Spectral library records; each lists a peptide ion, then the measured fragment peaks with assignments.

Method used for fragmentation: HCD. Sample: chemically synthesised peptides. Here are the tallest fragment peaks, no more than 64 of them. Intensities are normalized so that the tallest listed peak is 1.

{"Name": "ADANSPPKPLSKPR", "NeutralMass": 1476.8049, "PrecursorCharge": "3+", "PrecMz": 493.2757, "mz_values": [102.055,115.086,129.102,130.086,136.076,141.066,147.113,157.096,159.077,175.119,185.092,186.087,187.071,195.112,202.082,212.104,226.155,255.109,256.093,258.108,258.145,264.135,272.172,273.121,299.136,301.113,309.119,323.207,325.150,327.131,340.885,349.222,386.248,400.267,413.268,432.811,461.794,471.270,472.267,487.302,510.322,544.838,553.841,600.300,600.388,601.309,601.853,602.343,610.861,646.373,646.885,679.422,680.414,686.873,695.382,697.437,697.575,703.890,715.344,716.354,748.465,825.530,922.585,1019.643], "intensity_values": [0.033,0.053,0.460,0.038,0.036,0.313,0.086,0.121,0.256,0.047,0.088,0.089,0.407,0.038,0.056,0.036,0.205,0.040,0.049,0.060,0.096,0.033,0.100,0.045,0.035,0.047,0.070,0.257,0.044,0.047,0.035,0.163,0.040,0.041,0.054,0.034,0.142,0.047,0.056,0.139,1.000,0.044,0.140,0.037,0.056,0.056,0.047,0.090,0.065,0.059,0.058,0.038,0.038,0.034,0.077,0.991,0.038,0.057,0.034,0.045,0.043,0.082,0.501,0.165], "label": ["","","","","","","","internal SP-CO","a2","y1","internal SP","internal AN","b2","internal PP","internal NS","","internal PK","internal ANS-H2O","","b3","","","y2","internal ANS","internal NSP","internal DAN","","internal PPK","","","","y6²⁺","","y3","y7²⁺","","y8²⁺","","","y4","y9²⁺","y10-H2O²⁺","y10²⁺","","y5","","y11-H2O²⁺","y11-NH3²⁺","y11²⁺","y12²⁺","","y6-H2O","y6-NH3","","y13-NH3²⁺","y6","","y13²⁺","","","","y7","y8","y9"]}
Assignment confidence: 0.99

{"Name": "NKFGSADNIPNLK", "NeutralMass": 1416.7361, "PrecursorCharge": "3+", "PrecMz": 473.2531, "mz_values": [120.081,129.102,130.087,147.113,155.118,159.077,167.082,183.113,184.108,187.071,198.123,200.139,205.097,209.092,212.103,226.119,228.135,230.077,236.150,242.186,243.146,260.197,280.163,286.155,292.129,295.141,297.191,298.139,307.177,325.187,343.201,355.177,356.157,357.214,372.203,373.188,374.240,390.213,430.210,447.235,453.282,454.267,471.292,478.193,499.229,501.245,516.257,534.267,575.210,584.378,592.237,605.304,606.293,616.265,681.394,698.422,702.321,703.307,720.332,730.309,796.421,816.364,817.352,834.375], "intensity_values": [0.072,0.164,0.035,0.085,0.019,0.021,0.031,0.024,0.068,0.019,0.023,0.079,0.024,0.091,0.446,0.092,0.029,0.059,0.048,0.023,0.086,0.169,0.020,0.034,0.024,0.023,0.027,0.031,0.022,0.212,0.028,0.024,0.018,0.068,0.030,0.031,0.151,0.077,0.038,0.032,0.033,0.057,1.000,0.041,0.023,0.025,0.032,0.042,0.021,0.052,0.040,0.038,0.025,0.019,0.020,0.027,0.019,0.026,0.106,0.022,0.034,0.033,0.045,0.119], "label": ["F immonium","y1-H2O","y1-NH3","y1","","internal SA","","","internal PN-CO","internal AD","","internal NI-CO","internal FG","","internal PN","b2-NH3","internal NI","internal DN","y4²⁺","y2-H2O","b2","y2","","","internal FGS","","","","","internal NIP","","","","y3-NH3","b3-H2O","b3-NH3","y3","b3","b4-NH3","b4","y4-H2O","y4-NH3","y4","","","","b5-H2O","b5","","y5","","b6","","","y6-NH3","y6","b7-H2O","b7-NH3","b7","","y7-NH3","b8-H2O","b8-NH3","b8"]}
Assignment confidence: 0.99

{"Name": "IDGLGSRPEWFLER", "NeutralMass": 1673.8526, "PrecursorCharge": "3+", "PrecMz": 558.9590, "mz_values": [112.087,115.087,116.071,120.081,143.118,145.061,157.134,158.093,159.092,171.113,175.119,183.113,199.180,201.123,227.115,229.118,243.134,258.145,269.125,284.135,286.140,287.137,301.162,304.163,353.219,371.229,400.219,417.247,471.268,488.748,527.259,564.315,566.801,586.293,610.315,629.823,630.319,638.826,695.367,697.362,706.360,714.872,715.370,723.878,750.393,772.386,773.376,781.392,812.392,860.405,879.433,883.440,976.489,998.466,1030.511,1102.536,1115.582,1143.595,1145.535,1244.639,1259.618,1272.633,1387.682,1388.668], "intensity_values": [0.028,0.017,0.016,0.048,0.057,0.018,0.020,0.025,0.021,0.028,0.269,0.096,0.020,0.165,0.016,0.169,0.020,0.021,0.032,0.038,0.134,0.047,0.036,0.025,0.057,0.021,0.025,0.030,0.040,0.030,0.019,0.045,0.018,0.026,0.041,0.021,0.021,0.453,0.074,0.031,0.036,0.032,0.049,1.000,0.104,0.106,0.037,0.713,0.030,0.017,0.018,0.023,0.253,0.018,0.027,0.020,0.021,0.020,0.024,0.021,0.043,0.033,0.021,0.019], "label": ["R-NH3 immonium","","","F immonium","internal GL-CO","internal GS","","y1-NH3","W immonium","internal GL","y1","","","a2","","b2","internal LE","a3","","","b3","y2-NH3","internal GSR","y2","","","y3-NH3","y3","","y7²⁺","","y4","y8²⁺","","y9²⁺","","y10-NH3²⁺","y10²⁺","y11²⁺","","","y12-H2O²⁺","y12-NH3²⁺","y12²⁺","y5","y13-H2O²⁺","","y13²⁺","","","y6","","y7","","","","","","","","y10-NH3","","",""]}
Assignment confidence: 0.99